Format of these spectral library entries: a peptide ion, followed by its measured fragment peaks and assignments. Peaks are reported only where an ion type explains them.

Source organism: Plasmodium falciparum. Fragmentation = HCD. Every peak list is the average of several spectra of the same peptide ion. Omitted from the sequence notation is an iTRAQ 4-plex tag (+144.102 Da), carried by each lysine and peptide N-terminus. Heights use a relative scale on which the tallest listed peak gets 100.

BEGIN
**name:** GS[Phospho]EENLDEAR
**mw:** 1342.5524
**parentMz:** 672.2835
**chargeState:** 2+
m/z (Th) | rel_int | Annotation
174.134 | 8 | a1
175.119 | 19 | y1
202.131 | 9 | b1
229.132 | 4 | y2-NH3
246.156 | 34 | y2
271.151 | 13 | b2-H3PO4
375.198 | 31 | y3
400.194 | 13 | b3-H3PO4
529.233 | 5 | b4-H3PO4
623.294 | 100 | parent-H3PO4++
643.273 | 6 | b5-H3PO4
717.357 | 9 | y6
741.258 | 6 | b5
756.366 | 4 | b6-H3PO4
846.399 | 6 | y7
871.387 | 15 | b7-H3PO4
975.441 | 6 | y8
1000.428 | 6 | b8-H3PO4
1044.459 | 14 | y9-H3PO4
END
Assignment confidence: confident, 99%

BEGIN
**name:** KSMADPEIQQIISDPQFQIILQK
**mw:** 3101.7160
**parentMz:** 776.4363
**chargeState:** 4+
m/z (Th) | rel_int | Annotation
145.109 | 11 | tag ion
226.119 | 25 | int. PQ
227.103 | 17 | int. PE
242.149 | 7 | int. IQ
276.133 | 5 | int. QF
291.215 | 56 | y1
340.186 | 10 | int. PEI
370.208 | 4 | int. IQQ
373.187 | 7 | int. PQF
401.263 | 23 | y2-H2O
402.246 | 57 | y2-NH3
411.225 | 56 | b5++
419.273 | 20 | y2
459.751 | 5 | b6++
468.245 | 7 | int. PEIQ
501.244 | 8 | int. PQFQ
524.273 | 49 | b7++
532.357 | 97 | y3
580.813 | 16 | b8++
596.302 | 12 | int. PEIQQ
614.331 | 5 | int. PQFQI
621.376 | 4 | y9-NH3++
629.885 | 17 | y9++
644.844 | 45 | b9++
645.441 | 100 | y4
706.416 | 6 | b4
708.873 | 50 | b10++
758.525 | 32 | y5
765.416 | 18 | b11++
821.443 | 100 | b5
821.962 | 9 | b12++
886.585 | 11 | y6
922.982 | 14 | b14++
1033.654 | 5 | y7
1047.536 | 9 | b7
1160.618 | 5 | b8
END
Assignment confidence: confident, 99%

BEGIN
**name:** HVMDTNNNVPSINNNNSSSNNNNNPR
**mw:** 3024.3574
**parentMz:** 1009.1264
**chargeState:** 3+
m/z (Th) | rel_int | Annotation
110.072 | 41 | H immonium
145.109 | 36 | tag ion
157.097 | 15 | int. PS-CO
167.082 | 27 | int. PS-H2O
175.120 | 40 | y1
184.072 | 24 | int. NS-H2O
185.093 | 40 | int. PS
202.083 | 15 | int. NS
216.098 | 15 | int. TN
228.135 | 13 | int. IN
229.094 | 66 | int. NN
255.146 | 17 | y2-NH3
272.173 | 100 | y2
282.169 | 36 | b1
343.137 | 20 | int. NNN
369.189 | 12 | y3-NH3
381.238 | 64 | b2
386.216 | 30 | y3
412.220 | 17 | int. PSIN
421.702 | 11 | b6++
470.211 | 13 | b7-NH3++
478.725 | 39 | b7++
500.259 | 32 | y4
512.280 | 43 | b3
527.232 | 35 | b8-NH3++
535.746 | 51 | b8++
585.280 | 25 | b9++
614.301 | 29 | y5
615.297 | 10 | y5 13C
627.307 | 87 | b4
710.343 | 25 | b5-H2O
728.348 | 43 | b5
842.396 | 65 | b6
912.393 | 14 | y8-NH3
929.419 | 48 | y8
956.440 | 40 | b7
1016.450 | 34 | y9
1053.458 | 22 | b8-NH3
1070.484 | 85 | b8
1103.483 | 37 | y10
1141.555 | 17 | a9
1152.528 | 15 | b9-NH3
1169.554 | 54 | b9
1217.527 | 22 | y11
1331.570 | 16 | y12
END
Assignment confidence: confident, 98%